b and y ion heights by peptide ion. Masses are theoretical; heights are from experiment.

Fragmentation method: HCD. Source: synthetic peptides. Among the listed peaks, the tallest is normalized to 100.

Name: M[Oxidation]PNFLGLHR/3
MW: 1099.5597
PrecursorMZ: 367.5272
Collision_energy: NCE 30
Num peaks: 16
156.593 18 y2(2+)
175.119 39 y1
213.135 8 y3(2+)
241.645 25 y4(2+)
245.095 11 b2
298.187 8 y5(2+)
312.178 57 y2
359.138 5 b3
371.722 2 y6(2+)
425.262 18 y3
477.269 4 y8(2+)
482.283 100 y4
506.207 13 b4
595.367 19 y5
742.436 9 y6
856.479 9 y7

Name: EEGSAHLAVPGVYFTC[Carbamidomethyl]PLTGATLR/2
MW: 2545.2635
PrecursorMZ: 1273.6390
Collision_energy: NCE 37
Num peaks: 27
175.119 13 y1
259.092 3 b2
288.203 5 y2
316.114 2 b3
389.251 1 y3
403.146 1 b4
460.288 2 y4
474.183 5 b5
517.309 9 y5
611.242 77 b6
618.357 6 y6
724.326 63 b7
729.357 1 b14(2+)
795.363 77 b8
828.494 18 y8
894.432 25 b9
988.524 7 y9
1048.506 1 b11
1089.572 7 y10
1236.641 7 y11
1399.704 11 y12
1498.772 1 y13
1555.794 5 y14
1652.846 100 y15
1751.915 11 y16
1822.952 14 y17
1936.036 6 y18

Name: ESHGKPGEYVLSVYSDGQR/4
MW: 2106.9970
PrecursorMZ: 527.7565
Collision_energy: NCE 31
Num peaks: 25
175.119 14 y1
281.633 3 y5(2+)
303.178 1 y2
360.199 50 y3
363.164 10 y6(2+)
411.162 1 b4
428.879 1 b12(3+)
475.226 34 y4
493.222 9 b9(2+)
539.257 3 b5
542.757 26 b10(2+)
562.258 100 y5
599.299 14 b11(2+)
636.310 1 b6
642.815 19 b12(2+)
643.822 4 y11(2+)
692.349 4 b13(2+)
693.331 2 b7
725.321 50 y6
785.381 1 y14(2+)
822.374 2 b8
824.390 2 y7
911.422 2 y8
985.437 3 b9
1084.506 3 b10